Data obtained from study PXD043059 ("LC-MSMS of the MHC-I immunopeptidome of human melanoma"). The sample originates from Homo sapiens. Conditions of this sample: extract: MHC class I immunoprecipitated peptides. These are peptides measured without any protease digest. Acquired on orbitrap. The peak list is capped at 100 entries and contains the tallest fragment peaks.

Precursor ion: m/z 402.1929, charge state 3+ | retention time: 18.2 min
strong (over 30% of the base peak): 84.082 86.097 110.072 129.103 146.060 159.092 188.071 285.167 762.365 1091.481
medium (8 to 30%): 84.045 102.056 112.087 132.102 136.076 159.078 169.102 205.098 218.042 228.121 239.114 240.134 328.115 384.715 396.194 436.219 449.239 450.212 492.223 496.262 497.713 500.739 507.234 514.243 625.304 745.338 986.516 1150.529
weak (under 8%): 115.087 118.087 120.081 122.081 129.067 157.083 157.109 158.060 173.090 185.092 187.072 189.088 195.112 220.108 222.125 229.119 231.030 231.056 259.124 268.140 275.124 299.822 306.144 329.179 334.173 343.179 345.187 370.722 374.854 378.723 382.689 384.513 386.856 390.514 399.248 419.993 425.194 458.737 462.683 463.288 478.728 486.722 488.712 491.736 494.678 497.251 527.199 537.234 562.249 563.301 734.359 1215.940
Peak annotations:
205.098	y1 +W
306.144	y2 +T
285.167	b2 +RQ
496.262	b4 +PN
625.304	b5 +E
762.365	b6 +H
450.212	b7++ +H
500.739	b8++ +T
425.194	y3-H2O
562.249	y4-H2O
268.140	b2-NH3
745.338	b6-NH3
491.736	b8-H2O++
492.223	b8-NH3++
84.045	Imm-E-H2O
102.056	Imm-E
110.072	Imm-H
112.087	Imm-R-NH3
159.092	Imm-W
ID: RQPNEHHTW [very strong]
Mods: none; Precursor mass error: +2.9 ppm; Bond coverage: 6 of 8; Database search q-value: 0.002; From protein: Membrane-associated guanylate kinase, WW and PDZ domain-containing protein 1 (MAGI1, Q96QZ7); Protein positions: 1303-1311; Species: Homo sapiens; Residues the ladder does not order: R1-Q2, P3-N4